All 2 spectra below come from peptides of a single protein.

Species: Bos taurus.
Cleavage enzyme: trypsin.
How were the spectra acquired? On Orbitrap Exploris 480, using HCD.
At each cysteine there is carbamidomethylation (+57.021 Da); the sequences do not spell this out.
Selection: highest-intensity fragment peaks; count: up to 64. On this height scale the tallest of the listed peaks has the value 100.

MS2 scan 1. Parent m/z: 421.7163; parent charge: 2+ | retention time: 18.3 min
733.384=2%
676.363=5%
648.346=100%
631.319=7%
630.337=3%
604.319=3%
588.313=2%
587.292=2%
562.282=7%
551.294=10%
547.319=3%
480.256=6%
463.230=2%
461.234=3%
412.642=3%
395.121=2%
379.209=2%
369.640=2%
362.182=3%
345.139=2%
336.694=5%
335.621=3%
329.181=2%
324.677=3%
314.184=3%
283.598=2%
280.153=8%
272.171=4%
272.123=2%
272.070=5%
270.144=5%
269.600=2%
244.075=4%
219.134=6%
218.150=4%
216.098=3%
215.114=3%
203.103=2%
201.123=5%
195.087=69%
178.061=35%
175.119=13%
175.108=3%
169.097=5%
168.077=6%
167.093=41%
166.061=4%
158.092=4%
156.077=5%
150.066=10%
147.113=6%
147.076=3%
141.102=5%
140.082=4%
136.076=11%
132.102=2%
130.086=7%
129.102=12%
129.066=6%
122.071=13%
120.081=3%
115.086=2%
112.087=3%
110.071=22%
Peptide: GHPATFGR - near certain, 99%
Peak annotations:
733.384=2% ?
676.363=5% ?
648.346=100% y_6
631.319=7% y_6-NH3
630.337=3% y_6-H2O
604.319=3% ?
588.313=2% ?
587.292=2% ?
562.282=7% ?
551.294=10% y_5
547.319=3% ?
480.256=6% y_4
463.230=2% y_4-NH3
461.234=3% ?
412.642=3% ?
395.121=2% ?
379.209=2% y_3
369.640=2% ?
362.182=3% y_3-NH3
345.139=2% ?
336.694=5% ?
335.621=3% ?
329.181=2% ?
324.677=3% y_6^2+
314.184=3% ?
283.598=2% ?
280.153=8% ?
272.171=4% ?
272.123=2% ?
272.070=5% ?
270.144=5% internal PAT
269.600=2% ?
244.075=4% ?
219.134=6% ?
218.150=4% ?
216.098=3% ?
215.114=3% y_2-NH3
203.103=2% ?
201.123=5% ?
195.087=69% b_2
178.061=35% ?
175.119=13% y_1
175.108=3% ?
169.097=5% internal PA
168.077=6% ?
167.093=41% a_2
166.061=4% ?
158.092=4% y_1-NH3
156.077=5% ?
150.066=10% ?
147.113=6% ?
147.076=3% ?
141.102=5% internal PA-CO
140.082=4% ?
136.076=11% ?
132.102=2% ?
130.086=7% ?
129.102=12% ?
129.066=6% ?
122.071=13% ?
120.081=3% immonium F
115.086=2% ?
112.087=3% immonium R-NH3
110.071=22% immonium H

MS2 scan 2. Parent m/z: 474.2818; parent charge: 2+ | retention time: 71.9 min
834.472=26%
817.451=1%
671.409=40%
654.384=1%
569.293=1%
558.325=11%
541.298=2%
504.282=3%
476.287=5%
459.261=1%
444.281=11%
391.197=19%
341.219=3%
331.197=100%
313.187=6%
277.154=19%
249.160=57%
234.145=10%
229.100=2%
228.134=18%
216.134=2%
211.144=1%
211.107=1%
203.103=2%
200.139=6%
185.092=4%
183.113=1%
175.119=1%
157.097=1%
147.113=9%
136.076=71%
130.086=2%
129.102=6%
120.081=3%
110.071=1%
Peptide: IYLNIPSK - near certain, 99%
Peak annotations:
834.472=26% y_7
817.451=1% y_7-NH3
671.409=40% y_6
654.384=1% y_6-NH3
569.293=1% ?
558.325=11% y_5
541.298=2% y_5-NH3
504.282=3% b_4
476.287=5% a_4
459.261=1% ?
444.281=11% y_4
391.197=19% internal YLN
341.219=3% internal LNI
331.197=100% y_3
313.187=6% y_3-H2O
277.154=19% b_2
249.160=57% a_2
234.145=10% y_2
229.100=2% ?
228.134=18% internal LN
216.134=2% y_2-H2O
211.144=1% internal IP
211.107=1% ?
203.103=2% ?
200.139=6% internal LN-CO
185.092=4% internal PS
183.113=1% ?
175.119=1% ?
157.097=1% internal PS-CO
147.113=9% y_1
136.076=71% immonium Y
130.086=2% y_1-NH3
129.102=6% y_1-H2O
120.081=3% ?
110.071=1% ?

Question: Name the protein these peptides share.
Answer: N(G),N(G)-dimethylarginine dimethylaminohydrolase 1 (DDAH1, P56965).

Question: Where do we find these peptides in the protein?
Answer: GHPATFGR (5-12), IYLNIPSK (223-230).

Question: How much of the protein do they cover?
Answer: 16 of 285 residues covered (6%).